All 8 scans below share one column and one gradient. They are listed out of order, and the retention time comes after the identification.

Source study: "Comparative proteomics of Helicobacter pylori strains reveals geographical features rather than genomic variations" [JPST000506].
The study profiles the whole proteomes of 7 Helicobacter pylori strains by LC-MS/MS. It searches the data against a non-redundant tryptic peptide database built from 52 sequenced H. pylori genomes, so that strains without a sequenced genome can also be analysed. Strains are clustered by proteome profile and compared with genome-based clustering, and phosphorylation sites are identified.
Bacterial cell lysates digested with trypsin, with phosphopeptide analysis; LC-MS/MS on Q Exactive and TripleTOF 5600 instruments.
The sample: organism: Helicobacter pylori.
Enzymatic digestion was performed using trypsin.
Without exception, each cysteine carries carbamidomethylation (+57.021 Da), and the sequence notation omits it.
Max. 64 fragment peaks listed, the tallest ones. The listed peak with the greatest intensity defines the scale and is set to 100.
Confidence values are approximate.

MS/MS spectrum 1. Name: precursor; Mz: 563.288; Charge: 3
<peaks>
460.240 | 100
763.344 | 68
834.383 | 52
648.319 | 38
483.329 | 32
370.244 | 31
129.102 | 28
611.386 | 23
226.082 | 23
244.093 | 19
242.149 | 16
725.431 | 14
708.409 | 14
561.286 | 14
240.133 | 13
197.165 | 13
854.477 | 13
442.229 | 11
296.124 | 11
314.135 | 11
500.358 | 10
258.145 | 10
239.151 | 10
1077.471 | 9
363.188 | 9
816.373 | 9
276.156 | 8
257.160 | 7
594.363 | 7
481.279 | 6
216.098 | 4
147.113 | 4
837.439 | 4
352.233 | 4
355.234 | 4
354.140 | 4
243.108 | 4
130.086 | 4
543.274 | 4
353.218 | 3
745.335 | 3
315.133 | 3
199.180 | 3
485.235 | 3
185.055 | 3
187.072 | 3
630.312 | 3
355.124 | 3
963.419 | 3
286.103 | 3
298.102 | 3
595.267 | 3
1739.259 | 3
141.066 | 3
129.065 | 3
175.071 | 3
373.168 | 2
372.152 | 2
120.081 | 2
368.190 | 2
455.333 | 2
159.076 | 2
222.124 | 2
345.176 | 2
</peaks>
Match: KQILQNEADSTPSEK (99%)
Peak identities: {"120.08": "b2-18^2+", "129.10": "y1-18", "130.09": "y1-17", "147.11": "y1", "159.08": "internal AD-28", "187.07": "internal AD", "216.10": "internal NE-28", "226.08": "internal NE-18", "239.15": "b2-18", "240.13": "b2-17", "242.15": "internal QI", "243.11": "internal QN", "244.09": "internal NE", "257.16": "b2", "258.15": "y2-18", "276.16": "y2", "296.12": "internal PSE-18", "314.14": "internal PSE", "345.18": "y3-18", "352.23": "b3-18", "353.22": "b3-17", "354.14": "internal QNE-18", "355.23": "internal QIL", "363.19": "y3", "370.24": "b3", "372.15": "internal QNE", "373.17": "y7-18^2+", "442.23": "y4-18", "455.33": "a4", "460.24": "y4", "483.33": "b4", "485.24": "internal LQNE", "543.27": "y5-18", "561.29": "y5", "594.36": "b5-17", "611.39": "b5", "630.31": "y6-18", "648.32": "y6", "708.41": "b6-17", "725.43": "b6", "745.34": "y7-18", "763.34": "y7", "816.37": "y8-18", "834.38": "y8", "837.44": "b7-17", "854.48": "b7", "963.42": "y9", "1077.47": "y10"}
Recorded at 18.7 min

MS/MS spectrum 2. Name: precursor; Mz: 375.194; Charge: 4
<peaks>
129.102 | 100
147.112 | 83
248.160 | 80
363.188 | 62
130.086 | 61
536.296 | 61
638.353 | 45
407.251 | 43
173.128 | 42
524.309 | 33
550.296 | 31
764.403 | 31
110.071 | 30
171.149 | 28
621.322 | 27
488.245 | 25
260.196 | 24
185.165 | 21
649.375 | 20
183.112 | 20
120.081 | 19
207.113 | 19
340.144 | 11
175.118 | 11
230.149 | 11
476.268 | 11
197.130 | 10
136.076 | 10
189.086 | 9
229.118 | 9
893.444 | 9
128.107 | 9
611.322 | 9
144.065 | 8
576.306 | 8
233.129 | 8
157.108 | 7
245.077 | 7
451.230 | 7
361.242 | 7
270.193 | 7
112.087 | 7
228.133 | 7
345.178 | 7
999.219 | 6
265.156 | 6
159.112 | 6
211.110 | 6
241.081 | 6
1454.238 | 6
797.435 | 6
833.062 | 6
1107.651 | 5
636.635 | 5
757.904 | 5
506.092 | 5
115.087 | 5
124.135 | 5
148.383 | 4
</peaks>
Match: RIHEIDEELDTK (99%)
Peak identities: {"110.07": "immonium H", "112.09": "immonium R-17", "129.10": "y1-18", "130.09": "y1-17", "147.11": "y1", "229.12": "internal ID", "230.15": "y2-18", "245.08": "internal DE", "248.16": "y2", "270.19": "b2", "345.18": "y3-18", "363.19": "y3", "407.25": "b3", "476.27": "y4", "536.30": "b4", "649.38": "b5", "764.40": "b6", "893.44": "b7"}
Recorded at 62.5 min

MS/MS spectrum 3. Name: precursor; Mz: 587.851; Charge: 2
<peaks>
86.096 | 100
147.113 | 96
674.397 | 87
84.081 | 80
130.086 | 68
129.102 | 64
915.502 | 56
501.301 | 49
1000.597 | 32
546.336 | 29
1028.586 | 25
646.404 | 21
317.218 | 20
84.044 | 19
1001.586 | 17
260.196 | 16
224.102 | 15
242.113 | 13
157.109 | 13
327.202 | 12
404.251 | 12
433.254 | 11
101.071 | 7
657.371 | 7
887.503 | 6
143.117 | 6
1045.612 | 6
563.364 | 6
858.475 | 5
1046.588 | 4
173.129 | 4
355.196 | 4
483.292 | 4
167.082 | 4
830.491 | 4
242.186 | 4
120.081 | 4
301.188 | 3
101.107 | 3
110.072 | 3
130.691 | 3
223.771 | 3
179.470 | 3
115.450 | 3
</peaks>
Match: RYILQPSGLK (99%)
Peak identities: {"84.04": "immonium Q-17", "84.08": "immonium K-17", "86.10": "immonium L/I", "101.07": "immonium Q", "101.11": "immonium K", "129.10": "y1-18", "130.09": "y1-17", "147.11": "y1", "224.10": "internal PSG-18", "242.11": "internal PSG", "242.19": "y2-18", "260.20": "y2", "317.22": "y3", "355.20": "internal PSGL", "404.25": "y4", "433.25": "b3", "483.29": "y5-18", "501.30": "y5", "546.34": "b4", "646.40": "a5", "657.37": "b5-17", "674.40": "b5", "830.49": "a7", "858.48": "b7", "887.50": "a8", "915.50": "b8", "1000.60": "a9", "1028.59": "b9"}
Recorded at 94.8 min

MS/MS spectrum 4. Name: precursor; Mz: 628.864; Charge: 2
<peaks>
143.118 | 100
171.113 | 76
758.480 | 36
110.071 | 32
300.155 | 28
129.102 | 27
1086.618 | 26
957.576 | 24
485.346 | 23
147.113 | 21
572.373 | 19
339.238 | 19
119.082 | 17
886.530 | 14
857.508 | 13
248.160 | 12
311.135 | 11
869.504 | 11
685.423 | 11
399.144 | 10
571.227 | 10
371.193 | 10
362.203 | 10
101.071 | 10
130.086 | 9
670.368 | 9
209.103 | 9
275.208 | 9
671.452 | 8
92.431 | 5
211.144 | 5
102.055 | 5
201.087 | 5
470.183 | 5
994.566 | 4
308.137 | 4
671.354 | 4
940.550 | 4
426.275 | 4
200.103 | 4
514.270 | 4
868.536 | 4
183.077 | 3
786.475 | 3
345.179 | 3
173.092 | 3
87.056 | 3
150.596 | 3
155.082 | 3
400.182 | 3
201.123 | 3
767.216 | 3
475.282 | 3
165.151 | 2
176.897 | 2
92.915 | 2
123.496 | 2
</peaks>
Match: AVEAQSVSPLKK (99%)
Peak identities: {"101.07": "immonium Q", "102.06": "immonium E", "129.10": "y1-18", "130.09": "y1-17", "143.12": "a2", "147.11": "y1", "171.11": "b2", "173.09": "internal EA-28", "183.08": "internal EA-18", "200.10": "internal AQ", "201.09": "internal EA", "211.14": "internal PL", "275.21": "y2", "300.16": "b3", "339.24": "internal PLK", "371.19": "b4", "426.28": "internal SPLK", "485.35": "y4", "572.37": "y5", "671.45": "y6", "758.48": "y7", "868.54": "y8-18", "869.50": "y8-17", "886.53": "y8", "940.55": "y9-17", "957.58": "y9", "1086.62": "y10"}
Recorded at 22.0 min

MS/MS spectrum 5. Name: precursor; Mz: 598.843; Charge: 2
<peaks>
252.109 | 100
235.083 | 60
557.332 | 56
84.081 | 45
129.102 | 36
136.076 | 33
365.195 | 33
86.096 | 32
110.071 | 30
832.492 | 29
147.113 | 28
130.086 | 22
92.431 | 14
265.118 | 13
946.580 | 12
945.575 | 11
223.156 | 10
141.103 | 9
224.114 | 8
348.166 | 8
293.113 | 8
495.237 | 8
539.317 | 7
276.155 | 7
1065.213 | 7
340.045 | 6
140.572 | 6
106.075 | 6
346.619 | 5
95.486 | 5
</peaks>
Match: NHIFKPALEK (99%)
Peak identities: {"84.08": "immonium K-17", "86.10": "immonium L/I", "110.07": "immonium H", "129.10": "y1-18", "130.09": "y1-17", "147.11": "y1", "224.11": "a2", "235.08": "b2-17", "252.11": "b2", "276.16": "y2", "348.17": "b3-17", "365.20": "b3", "495.24": "b4-17", "539.32": "y5-18", "557.33": "y5", "832.49": "y7", "945.58": "y8", "946.58": "y8 isotope"}
Recorded at 28.0 min

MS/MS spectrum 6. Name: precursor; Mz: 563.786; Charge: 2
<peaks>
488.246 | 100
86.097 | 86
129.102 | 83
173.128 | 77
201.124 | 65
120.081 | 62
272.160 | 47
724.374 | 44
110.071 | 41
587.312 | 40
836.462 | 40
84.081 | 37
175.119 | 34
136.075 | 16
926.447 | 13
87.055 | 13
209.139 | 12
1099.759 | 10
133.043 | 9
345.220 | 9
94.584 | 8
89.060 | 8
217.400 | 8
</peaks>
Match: SIAMHVPSER (99%)
Peak identities: {"86.10": "immonium L/I", "110.07": "immonium H", "173.13": "a2", "175.12": "y1", "201.12": "b2", "272.16": "b3", "488.25": "y4", "587.31": "y5", "724.37": "y6", "926.45": "y8"}
Recorded at 61.8 min

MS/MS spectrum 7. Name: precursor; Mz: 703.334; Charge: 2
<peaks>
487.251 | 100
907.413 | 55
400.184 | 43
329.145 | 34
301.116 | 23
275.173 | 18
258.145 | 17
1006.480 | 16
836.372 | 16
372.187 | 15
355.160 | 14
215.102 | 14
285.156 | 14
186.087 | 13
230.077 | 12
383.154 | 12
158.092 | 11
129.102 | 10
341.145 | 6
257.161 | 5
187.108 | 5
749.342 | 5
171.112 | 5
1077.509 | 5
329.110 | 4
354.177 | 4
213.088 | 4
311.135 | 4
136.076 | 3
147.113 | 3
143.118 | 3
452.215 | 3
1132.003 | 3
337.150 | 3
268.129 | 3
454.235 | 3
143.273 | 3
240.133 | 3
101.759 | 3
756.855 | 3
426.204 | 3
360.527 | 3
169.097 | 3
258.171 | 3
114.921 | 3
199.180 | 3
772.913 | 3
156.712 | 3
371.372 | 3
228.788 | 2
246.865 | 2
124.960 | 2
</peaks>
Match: VDNAVASFDPDQK (99%)
Peak identities: {"129.10": "y1-18", "143.12": "internal AV-28", "147.11": "y1", "158.09": "internal NA-28", "171.11": "internal AV", "186.09": "internal NA", "187.11": "a2", "213.09": "internal DP", "215.10": "b2", "230.08": "internal DN", "257.16": "y2-18", "258.15": "y2-17", "275.17": "y2", "285.16": "internal NAV", "301.12": "internal DNA", "311.14": "b3-18", "329.15": "b3", "341.15": "internal PDQ", "372.19": "y3-18", "383.15": "b4-17", "400.18": "b4", "487.25": "y4", "749.34": "y6", "836.37": "y7", "907.41": "y8", "1006.48": "y9", "1077.51": "y10"}
Recorded at 112.6 min

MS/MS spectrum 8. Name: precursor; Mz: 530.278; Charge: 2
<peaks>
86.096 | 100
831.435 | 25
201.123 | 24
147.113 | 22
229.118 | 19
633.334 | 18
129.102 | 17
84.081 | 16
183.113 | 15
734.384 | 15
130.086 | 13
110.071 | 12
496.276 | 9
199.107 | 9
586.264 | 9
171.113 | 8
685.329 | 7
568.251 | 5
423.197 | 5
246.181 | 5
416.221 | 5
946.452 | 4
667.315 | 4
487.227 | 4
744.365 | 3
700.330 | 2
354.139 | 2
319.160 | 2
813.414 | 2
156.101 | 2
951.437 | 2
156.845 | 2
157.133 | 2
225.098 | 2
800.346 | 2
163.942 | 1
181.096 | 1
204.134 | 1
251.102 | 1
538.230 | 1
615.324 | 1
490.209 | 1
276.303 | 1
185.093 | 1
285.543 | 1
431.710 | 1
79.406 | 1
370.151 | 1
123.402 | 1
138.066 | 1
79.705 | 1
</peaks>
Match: IDPTHSYVK (99%)
Peak identities: {"84.08": "immonium K-17", "86.10": "immonium L/I", "110.07": "immonium H", "129.10": "y1-18", "130.09": "y1-17", "147.11": "y1", "171.11": "internal PT-28", "181.10": "internal PT-18", "199.11": "internal PT", "201.12": "a2", "225.10": "internal HS", "229.12": "b2", "246.18": "y2", "251.10": "internal SY", "416.22": "y7^2+", "423.20": "internal PTHS", "487.23": "internal HSYV", "496.28": "y4", "586.26": "internal PTHSY", "615.32": "y5-18", "633.33": "y5", "685.33": "internal PTHSYV", "734.38": "y6", "831.44": "y7"}
Recorded at 26.7 min